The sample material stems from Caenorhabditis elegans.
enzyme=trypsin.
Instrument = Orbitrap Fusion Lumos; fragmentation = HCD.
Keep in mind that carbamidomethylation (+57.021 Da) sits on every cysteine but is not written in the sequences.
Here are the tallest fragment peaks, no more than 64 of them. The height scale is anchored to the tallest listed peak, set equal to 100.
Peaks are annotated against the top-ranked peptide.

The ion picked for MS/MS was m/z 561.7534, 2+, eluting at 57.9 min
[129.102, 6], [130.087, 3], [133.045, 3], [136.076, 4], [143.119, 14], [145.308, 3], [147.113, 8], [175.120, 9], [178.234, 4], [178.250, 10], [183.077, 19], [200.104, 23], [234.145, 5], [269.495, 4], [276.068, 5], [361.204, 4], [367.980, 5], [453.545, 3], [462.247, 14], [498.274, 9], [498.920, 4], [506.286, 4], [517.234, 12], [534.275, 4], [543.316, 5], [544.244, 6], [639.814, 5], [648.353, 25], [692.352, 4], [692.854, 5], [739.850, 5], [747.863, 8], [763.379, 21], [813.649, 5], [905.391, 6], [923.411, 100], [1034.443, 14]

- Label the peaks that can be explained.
  923.411,y7+
648.353,y5+
200.104,b2+
763.379,y6+
183.077,b2-NH3+
1034.443,y8-NH3+
462.247,y3+
517.234,y8-H2O++
175.120,y1+
905.391,y7-H2O+
276.068,int. CD
361.204,y2+
133.045,imm(C(cam))

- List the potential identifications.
  * AQCDSVTWR (0.99)

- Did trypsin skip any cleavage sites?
  Missed sites: 0.

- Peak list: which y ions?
  y1, y2, y3, y5, y6 and y7.

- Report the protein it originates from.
  ShKT domain-containing protein (phat-4, O16424), residues 129 to 137.